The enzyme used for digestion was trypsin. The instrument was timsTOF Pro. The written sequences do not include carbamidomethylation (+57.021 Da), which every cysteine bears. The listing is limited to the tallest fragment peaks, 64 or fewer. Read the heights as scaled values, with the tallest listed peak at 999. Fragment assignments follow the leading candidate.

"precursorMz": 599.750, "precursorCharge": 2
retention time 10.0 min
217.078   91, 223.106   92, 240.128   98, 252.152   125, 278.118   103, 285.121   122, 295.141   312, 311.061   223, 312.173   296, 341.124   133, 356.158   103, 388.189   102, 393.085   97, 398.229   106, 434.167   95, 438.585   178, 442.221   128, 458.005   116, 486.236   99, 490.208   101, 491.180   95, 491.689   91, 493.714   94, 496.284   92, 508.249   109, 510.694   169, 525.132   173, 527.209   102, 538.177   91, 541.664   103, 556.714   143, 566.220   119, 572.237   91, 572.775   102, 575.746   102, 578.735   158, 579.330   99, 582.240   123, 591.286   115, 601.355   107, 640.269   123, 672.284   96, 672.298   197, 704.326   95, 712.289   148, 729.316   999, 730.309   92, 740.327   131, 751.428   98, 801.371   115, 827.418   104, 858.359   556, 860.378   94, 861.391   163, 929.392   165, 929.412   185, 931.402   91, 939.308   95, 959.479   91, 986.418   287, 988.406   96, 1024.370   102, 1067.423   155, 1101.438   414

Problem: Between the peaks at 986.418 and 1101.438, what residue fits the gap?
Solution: The residue matching the gap of 115.020 is aspartate (D), residue mass 115.027.

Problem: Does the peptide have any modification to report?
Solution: No reportable modification.

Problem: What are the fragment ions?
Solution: 312.173 [y2] | 672.298 [y6] | 729.316 [y7] | 858.359 [y8] | 929.412 [y9] | 986.418 [y10] | 493.714 [y10²⁺] | 1101.438 [y11] | 527.209 [b6] | 1024.370 [b11] | 712.289 [y7-NH3] | 356.158 [y7-H2O²⁺]

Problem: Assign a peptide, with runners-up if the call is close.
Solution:
#1 PDGAEGSGTDHR 99%